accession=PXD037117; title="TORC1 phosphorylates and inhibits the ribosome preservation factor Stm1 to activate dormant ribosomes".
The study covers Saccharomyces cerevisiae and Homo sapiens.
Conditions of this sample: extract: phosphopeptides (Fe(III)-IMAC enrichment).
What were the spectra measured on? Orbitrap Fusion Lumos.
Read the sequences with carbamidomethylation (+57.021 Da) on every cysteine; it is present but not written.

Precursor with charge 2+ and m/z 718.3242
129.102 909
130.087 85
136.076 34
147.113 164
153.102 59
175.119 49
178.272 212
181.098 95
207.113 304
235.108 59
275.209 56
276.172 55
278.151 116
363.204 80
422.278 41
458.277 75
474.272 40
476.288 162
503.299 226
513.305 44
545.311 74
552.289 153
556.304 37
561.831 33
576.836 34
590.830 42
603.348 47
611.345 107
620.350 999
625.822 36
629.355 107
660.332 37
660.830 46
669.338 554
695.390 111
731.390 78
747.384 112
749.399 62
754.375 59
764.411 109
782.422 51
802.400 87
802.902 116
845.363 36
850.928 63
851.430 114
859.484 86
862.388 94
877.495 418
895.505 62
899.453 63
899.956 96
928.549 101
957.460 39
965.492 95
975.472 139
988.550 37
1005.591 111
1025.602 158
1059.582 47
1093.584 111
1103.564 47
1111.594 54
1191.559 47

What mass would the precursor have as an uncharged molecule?
1434.634 Da, the result of (m/z minus 1.00728) times 2.

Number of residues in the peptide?
A total of 11 residues.

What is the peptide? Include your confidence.
SFKLS(+79.97)GFS(+79.97)FKK 99%

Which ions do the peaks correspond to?
129.102 is y1-H2O | 130.087 is y1-NH3 | 147.113 is y1 | 207.113 is a2 | 235.108 is b2 | 275.209 is y2 | 363.204 is b3 | 422.278 is y3 | 458.277 is b4-H2O | 476.288 is b4 | 545.311 is b5-H3PO4 | 552.289 is y9-H3PO4++ | 625.822 is y10-H3PO4++ | 669.338 is p-H3PO4++ | 695.390 is y6-H3PO4 | 749.399 is b7-H3PO4 | 862.388 is y7-H3PO4 | 975.472 is y8-H3PO4 | 1103.564 is y9-H3PO4 | 1191.559 is b10-H3PO4

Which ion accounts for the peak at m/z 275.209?
Assignment for m/z 275.209: y2, i.e. the last 2 residues (KK), charge 1+.

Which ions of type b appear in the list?
b2, b3 and b4.

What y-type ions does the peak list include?
y1, y2 and y3.